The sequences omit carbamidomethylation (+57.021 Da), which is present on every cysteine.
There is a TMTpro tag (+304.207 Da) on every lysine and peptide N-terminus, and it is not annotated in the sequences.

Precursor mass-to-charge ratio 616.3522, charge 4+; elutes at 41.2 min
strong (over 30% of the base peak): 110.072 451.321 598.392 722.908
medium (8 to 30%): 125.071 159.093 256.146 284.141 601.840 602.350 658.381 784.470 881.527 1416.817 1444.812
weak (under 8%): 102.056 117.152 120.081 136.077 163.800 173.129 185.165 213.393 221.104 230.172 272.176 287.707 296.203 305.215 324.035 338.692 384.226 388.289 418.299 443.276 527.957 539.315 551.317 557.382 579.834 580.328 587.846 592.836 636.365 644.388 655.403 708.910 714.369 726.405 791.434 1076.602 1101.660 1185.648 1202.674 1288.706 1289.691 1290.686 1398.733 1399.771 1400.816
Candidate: LRPTAEETLEHPWFK
Assignment confidence: 99%
Other contenders: nothing close
Formula: C102[13C]14H178N24[15N]4O30; Calculated monoisotopic mass: 2461.3615 Da; Mass error: +7.4 ppm; Explained intensity: 72%; Observed mass: 2461.380 Da
Assigned peaks: 102.06 (immonium E), 110.07 (immonium H), 120.08 (immonium F), 159.09 (immonium W), 256.15 (int(PW-CO)), 284.14 (int(PW)), 287.71 (b2(2+)), 305.22 (tag ion), 384.23 (y3-NH3(2+)), 418.30 (b1), 451.32 (y1), 527.96 (b11(3+)), 551.32 (b7(2+)), 557.38 (b2-NH3), 592.84 (b8-H2O(2+)), 598.39 (y2), 601.84 (b8(2+)), 658.38 (b9(2+)), 722.91 (b10(2+)), 784.47 (y3), 791.43 (b11(2+)), 881.53 (y4), 1185.65 (b8-NH3), 1202.67 (b8), 1444.81 (b10)

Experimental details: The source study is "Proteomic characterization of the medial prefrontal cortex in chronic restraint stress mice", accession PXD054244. The sample was taken from Mus musculus. Digest: trypsin. Spectrometer: Orbitrap Fusion Lumos.